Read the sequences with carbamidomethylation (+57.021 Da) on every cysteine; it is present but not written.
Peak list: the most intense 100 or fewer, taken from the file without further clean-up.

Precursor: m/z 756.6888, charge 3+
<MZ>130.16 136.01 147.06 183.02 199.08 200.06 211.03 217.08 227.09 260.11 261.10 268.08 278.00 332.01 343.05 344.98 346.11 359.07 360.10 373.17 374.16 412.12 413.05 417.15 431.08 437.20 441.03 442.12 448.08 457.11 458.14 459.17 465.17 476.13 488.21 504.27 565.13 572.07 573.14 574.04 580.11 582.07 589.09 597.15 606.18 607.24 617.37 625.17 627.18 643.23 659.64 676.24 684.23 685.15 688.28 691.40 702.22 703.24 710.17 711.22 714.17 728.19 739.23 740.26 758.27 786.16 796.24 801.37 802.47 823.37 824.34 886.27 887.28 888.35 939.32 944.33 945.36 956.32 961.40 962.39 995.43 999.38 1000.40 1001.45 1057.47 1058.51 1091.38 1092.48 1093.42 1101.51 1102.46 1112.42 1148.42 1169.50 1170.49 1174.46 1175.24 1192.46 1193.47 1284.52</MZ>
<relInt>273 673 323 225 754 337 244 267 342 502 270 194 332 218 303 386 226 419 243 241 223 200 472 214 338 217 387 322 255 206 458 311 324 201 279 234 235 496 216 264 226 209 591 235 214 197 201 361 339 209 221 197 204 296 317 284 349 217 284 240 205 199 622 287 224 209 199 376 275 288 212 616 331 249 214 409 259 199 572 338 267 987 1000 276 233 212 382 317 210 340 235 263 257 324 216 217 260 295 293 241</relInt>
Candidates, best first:
1. ESYNLFACNGILFNHESPR (near certain)
PTMs: only the fixed ones; Elemental formula: C100H146N28O31S; Mass error: +0.7 ppm; Bond coverage: 9 of 18; Species: Trichodesmium erythraeum; Observed mass: 2267.045 Da
Assignments: 136.01 [imm Y]; 217.08 [b2]; 359.07 [y3]; 488.21 [y4]; 625.17 [y5]; 739.23 [y6]; 740.26 [y6 isotope]; 886.27 [y7]; 887.28 [y7 isotope]; 999.38 [y8]; 1112.42 [y9]; 1169.50 [y10]; 1170.49 [y10 isotope]

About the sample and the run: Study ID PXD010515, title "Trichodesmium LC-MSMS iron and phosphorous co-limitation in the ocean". Source species: Trichodesmium erythraeum IMS101. The enzyme used for digestion was trypsin. MS instrument: Orbitrap Fusion. Fragment m/z values are accurate only to about 0.5.